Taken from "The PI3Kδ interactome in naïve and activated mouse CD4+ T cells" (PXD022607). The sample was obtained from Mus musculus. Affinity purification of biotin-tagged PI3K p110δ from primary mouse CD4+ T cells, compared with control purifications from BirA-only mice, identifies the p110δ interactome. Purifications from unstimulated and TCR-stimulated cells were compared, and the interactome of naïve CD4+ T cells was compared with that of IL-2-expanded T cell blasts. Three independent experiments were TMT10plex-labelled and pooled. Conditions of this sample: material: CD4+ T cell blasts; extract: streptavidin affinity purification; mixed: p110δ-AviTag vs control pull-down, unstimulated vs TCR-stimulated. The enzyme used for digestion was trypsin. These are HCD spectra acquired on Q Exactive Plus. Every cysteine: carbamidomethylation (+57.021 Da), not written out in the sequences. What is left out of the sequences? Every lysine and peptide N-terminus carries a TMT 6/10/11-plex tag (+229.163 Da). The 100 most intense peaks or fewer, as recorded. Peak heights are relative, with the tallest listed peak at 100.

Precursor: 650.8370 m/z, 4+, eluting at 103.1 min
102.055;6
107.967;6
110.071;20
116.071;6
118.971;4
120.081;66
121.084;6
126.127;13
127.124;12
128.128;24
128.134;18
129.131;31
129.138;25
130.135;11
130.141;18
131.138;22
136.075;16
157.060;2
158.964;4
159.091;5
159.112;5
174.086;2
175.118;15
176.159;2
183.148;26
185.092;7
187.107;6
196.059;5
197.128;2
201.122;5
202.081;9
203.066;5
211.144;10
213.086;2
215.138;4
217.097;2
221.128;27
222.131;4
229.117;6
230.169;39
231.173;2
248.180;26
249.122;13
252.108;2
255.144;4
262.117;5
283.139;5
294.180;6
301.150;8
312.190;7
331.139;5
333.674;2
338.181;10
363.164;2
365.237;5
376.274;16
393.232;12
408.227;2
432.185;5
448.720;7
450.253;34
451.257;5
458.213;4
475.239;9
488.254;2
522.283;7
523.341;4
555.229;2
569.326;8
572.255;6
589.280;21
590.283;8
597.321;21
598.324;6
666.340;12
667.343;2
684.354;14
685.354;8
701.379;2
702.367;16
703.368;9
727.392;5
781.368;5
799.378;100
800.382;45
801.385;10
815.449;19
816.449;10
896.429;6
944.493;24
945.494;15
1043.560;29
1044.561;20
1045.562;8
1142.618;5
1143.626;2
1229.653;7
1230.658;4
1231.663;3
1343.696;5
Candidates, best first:
#1 YGFSDPLTFNSVVELINHYR (prob. 0.99)
Modified residues: only the fixed ones; Calculated monoisotopic mass: 2599.3274 Da; Bonds covered: 17 of 19; Species: Mus musculus
Identified fragments: [(175.118, "y1"), (338.181, "y2"), (475.239, "y3"), (589.280, "y4"), (702.367, "y5"), (815.449, "y6"), (408.227, "y6²⁺"), (944.493, "y7"), (1043.560, "y8"), (522.283, "y8²⁺"), (1142.618, "y9"), (1229.653, "y10"), (1343.696, "y11"), (393.232, "b1"), (450.253, "b2"), (597.321, "b3"), (684.354, "b4"), (799.378, "b5"), (896.429, "b6"), (458.213, "y3-NH3"), (572.255, "y4-NH3"), (666.340, "b4-H2O"), (781.368, "b5-H2O"), (365.237, "a1"), (569.326, "a3"), (159.112, "internal SV-CO"), (174.086, "internal NS-CO"), (183.148, "internal PL-CO"), (185.092, "internal DP-CO"), (187.107, "internal SV"), (197.128, "internal LT-H2O"), (201.122, "internal VE-CO"), (202.081, "internal NS"), (203.066, "internal SD"), (211.144, "internal PL"), (213.086, "internal DP"), (215.138, "internal LT"), (221.128, "internal TF-CO"), (229.117, "internal VE"), (249.122, "internal TF"), (252.108, "internal NH"), (262.117, "internal FN"), (283.139, "internal NSV-H2O"), (294.180, "internal PLT-H2O"), (301.150, "internal NSV"), (312.190, "internal PLT"), (363.164, "internal TFN"), (102.055, "immonium E"), (110.071, "immonium H"), (120.081, "immonium F"), (136.075, "immonium Y"), (230.169, "intact tag"), (126.127, "tag reporter"), (127.124, "tag reporter"), (128.128, "tag reporter"), (128.134, "tag reporter"), (129.131, "tag reporter"), (129.138, "tag reporter"), (130.135, "tag reporter"), (130.141, "tag reporter"), (131.138, "tag reporter"), (121.084, "immonium F+i"), (222.131, "internal TF-CO+i"), (231.173, "intact tag+i"), (451.257, "b2+i"), (590.283, "y4+i"), (598.324, "b3+i"), (667.343, "b4-H2O+i"), (685.354, "b4+i"), (703.368, "y5+i"), (800.382, "b5+i"), (801.385, "b5+2i"), (816.449, "y6+i"), (945.494, "y7+i"), (1044.561, "y8+i"), (1045.562, "y8+2i"), (1143.626, "y9+i"), (1230.658, "y10+i"), (1231.663, "y10+2i")]